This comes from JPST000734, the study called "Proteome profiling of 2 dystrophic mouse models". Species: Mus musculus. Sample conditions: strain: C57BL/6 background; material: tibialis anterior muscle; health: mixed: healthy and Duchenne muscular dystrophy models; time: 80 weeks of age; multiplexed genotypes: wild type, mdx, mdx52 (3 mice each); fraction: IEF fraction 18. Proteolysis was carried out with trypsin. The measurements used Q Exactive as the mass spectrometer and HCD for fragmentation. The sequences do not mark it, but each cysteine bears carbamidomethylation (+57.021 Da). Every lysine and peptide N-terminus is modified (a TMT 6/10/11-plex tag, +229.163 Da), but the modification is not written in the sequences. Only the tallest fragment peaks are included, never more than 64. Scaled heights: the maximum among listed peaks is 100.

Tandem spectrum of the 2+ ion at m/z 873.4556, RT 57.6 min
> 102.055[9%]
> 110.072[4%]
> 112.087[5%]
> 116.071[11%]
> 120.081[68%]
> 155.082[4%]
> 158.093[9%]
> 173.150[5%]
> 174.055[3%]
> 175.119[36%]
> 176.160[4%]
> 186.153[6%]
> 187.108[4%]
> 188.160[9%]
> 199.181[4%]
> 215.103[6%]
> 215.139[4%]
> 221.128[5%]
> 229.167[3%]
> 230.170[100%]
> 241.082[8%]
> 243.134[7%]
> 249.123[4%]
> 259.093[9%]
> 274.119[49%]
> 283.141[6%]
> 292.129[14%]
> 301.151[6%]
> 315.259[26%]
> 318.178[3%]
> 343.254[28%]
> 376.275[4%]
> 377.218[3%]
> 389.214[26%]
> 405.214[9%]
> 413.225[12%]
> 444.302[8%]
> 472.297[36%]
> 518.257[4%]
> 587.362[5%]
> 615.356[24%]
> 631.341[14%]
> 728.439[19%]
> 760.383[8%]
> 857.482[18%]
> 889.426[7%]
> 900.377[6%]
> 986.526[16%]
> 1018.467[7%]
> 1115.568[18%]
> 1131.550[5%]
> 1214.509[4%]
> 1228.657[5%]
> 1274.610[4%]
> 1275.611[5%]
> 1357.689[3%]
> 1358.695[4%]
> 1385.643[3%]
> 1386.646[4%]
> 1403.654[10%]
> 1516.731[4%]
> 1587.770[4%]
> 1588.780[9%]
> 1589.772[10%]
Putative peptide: IEE[Methyl]LEEEIEAE[Methyl]R
How sure: about even, 45%
Close rivals: IEE[Methyl]LEEELEAE[Methyl]R (about even, 45%)
Neutral mass: 1744.897 Da
Annotated peaks (top candidate):
| m/z | ion |
|---|---|
| 230.170 | cleaved tag |
| 175.119 | y1 |
| 472.297 | b2 |
| 343.254 | b1 |
| 315.259 | a1 |
| 389.214 | y3 |
| 615.356 | b3 |
| 728.439 | b4 |
| 857.482 | b5 |
| 1115.568 | b7 |
| 986.526 | b6 |
| 631.341 | y5 |
| 1403.654 | y11 |
| 259.093 | internal EE |
| 158.093 | y1-NH3 |
| 102.055 | Imm-E |
| 444.302 | a2 |
| 241.082 | internal EE-H2O |
| 760.383 | y6 |
| 889.426 | y7 |
| 1018.467 | y8 |
| 243.134 | internal LE |
| 301.151 | y2-NH3 |
| 215.103 | internal AE[Methyl] |
| 1228.657 | b8 |
| 587.362 | a3 |
| 112.087 | Imm-R-NH3 |
| 1131.550 | y9 |
| 1275.611 | y10 13C |
| 187.108 | internal AE[Methyl]-CO |
| 1386.646 | y11-H2O 13C |
| 1274.610 | y10 |
| 1358.695 | b9 13C |
| 215.139 | internal LE-CO |
| 518.257 | y4 |
| 1357.689 | b9 |
| 1385.643 | y11-H2O |
| 318.178 | y2 |